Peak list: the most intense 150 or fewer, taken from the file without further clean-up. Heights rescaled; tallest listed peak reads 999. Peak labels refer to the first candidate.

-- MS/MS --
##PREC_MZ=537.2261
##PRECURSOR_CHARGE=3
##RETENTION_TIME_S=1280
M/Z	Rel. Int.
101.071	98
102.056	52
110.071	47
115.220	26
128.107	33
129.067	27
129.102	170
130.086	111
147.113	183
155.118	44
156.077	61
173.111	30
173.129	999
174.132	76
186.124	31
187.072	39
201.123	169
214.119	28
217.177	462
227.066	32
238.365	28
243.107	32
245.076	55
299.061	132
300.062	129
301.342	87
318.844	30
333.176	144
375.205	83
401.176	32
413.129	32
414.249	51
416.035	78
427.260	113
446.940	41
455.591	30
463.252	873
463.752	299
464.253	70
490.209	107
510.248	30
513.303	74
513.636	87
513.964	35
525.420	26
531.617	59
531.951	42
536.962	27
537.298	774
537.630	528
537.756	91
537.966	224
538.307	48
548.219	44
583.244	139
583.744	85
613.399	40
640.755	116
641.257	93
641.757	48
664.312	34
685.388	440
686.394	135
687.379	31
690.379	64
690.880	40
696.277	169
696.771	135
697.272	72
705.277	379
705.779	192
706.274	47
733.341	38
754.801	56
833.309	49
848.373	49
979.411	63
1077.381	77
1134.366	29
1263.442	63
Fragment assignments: 147.113 y1 +K; 333.176 y3 +GE; 733.341 y6 +RED; 848.373 y7 +D; 979.411 y8 +M; 490.209 y8++; 583.244 y10++ +AD; 640.755 y11++ +D; 705.277 y12++ +E; 201.123 b2 +TV; 129.102 y1-H2O; 130.086 y1-NH3; 696.277 y12-H2O++; 173.129 a2; 187.072 int(DA); 227.066 int(ED-H2O); 245.076 int(ED); 401.176 int(DRE); 102.056 imm(E); 174.132 a2 13C; 583.744 y10++ 13C; 641.257 y11++ 13C; 641.757 y11++ 13C2; 705.779 y12++ 13C
Assignment: TVEDADMDREDGEK
P(correct): 99%
PTMs: none
Molecular formula: C62H100N18O30S
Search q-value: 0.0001
Protein: Anaphase-promoting complex subunit 5 (Anapc5, Q8BTZ4)
Precursor neutral mass: 1608.656 Da
Order not shown by the fragments: T1-V2, A5-D6, R9-D11, G12-E13

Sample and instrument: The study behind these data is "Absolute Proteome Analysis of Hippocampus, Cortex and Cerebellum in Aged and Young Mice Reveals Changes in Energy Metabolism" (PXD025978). The biological material was derived from Mus musculus. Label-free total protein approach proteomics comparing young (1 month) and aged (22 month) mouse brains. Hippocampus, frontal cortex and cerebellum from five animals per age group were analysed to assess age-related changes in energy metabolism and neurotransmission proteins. Sample details: strain: C57BL/10J; extract: SDS lysate, MED FASP LysC and trypsin digest. The digest was prepared with trypsin. Fragmentation by HCD; spectra measured on Q Exactive HF.